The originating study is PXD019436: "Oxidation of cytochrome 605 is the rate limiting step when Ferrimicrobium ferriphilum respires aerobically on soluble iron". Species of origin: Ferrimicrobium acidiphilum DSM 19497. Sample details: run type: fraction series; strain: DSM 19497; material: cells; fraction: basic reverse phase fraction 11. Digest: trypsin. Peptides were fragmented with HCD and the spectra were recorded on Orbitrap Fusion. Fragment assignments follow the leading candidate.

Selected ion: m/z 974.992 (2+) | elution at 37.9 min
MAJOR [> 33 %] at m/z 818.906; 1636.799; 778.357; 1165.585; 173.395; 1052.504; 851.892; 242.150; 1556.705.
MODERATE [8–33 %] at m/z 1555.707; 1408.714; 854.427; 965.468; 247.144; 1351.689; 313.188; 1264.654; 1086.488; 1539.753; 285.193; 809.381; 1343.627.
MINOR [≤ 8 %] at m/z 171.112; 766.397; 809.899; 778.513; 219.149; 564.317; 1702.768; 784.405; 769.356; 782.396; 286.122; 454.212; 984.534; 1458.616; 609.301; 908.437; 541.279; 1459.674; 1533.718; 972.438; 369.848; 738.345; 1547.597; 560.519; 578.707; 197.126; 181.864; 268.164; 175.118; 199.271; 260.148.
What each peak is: 175.12 (y1), 564.32 (y4), 908.44 (y7), 965.47 (y8), 1052.50 (y9), 1165.59 (y10), 1264.65 (y11), 1351.69 (y12), 1408.71 (y13), 1539.75 (y14), 1636.80 (y15), 818.91 (y15^2), 854.43 (y16^2), 171.11 (b2), 242.15 (b3), 313.19 (b4), 541.28 (b6), 784.41 (b9), 984.53 (b11), 809.90 (y15-H2O^2), 766.40 (b9-H2O), 285.19 (a4), 286.12 (internal PMG)
Interpretation: GLAAPMGSVLSGSQEFIER, 99%
PTMs: none
Elemental formula: C84H137N23O28S
Monoisotopic mass: 1947.9724 Da
Share of listed intensity explained: 59%
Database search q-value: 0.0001
Protein: L-allo-threonine aldolase (ltaA, A0A0D8FWA9)
Stretches of unproven order: G1-L2, S13-E15, F16-E18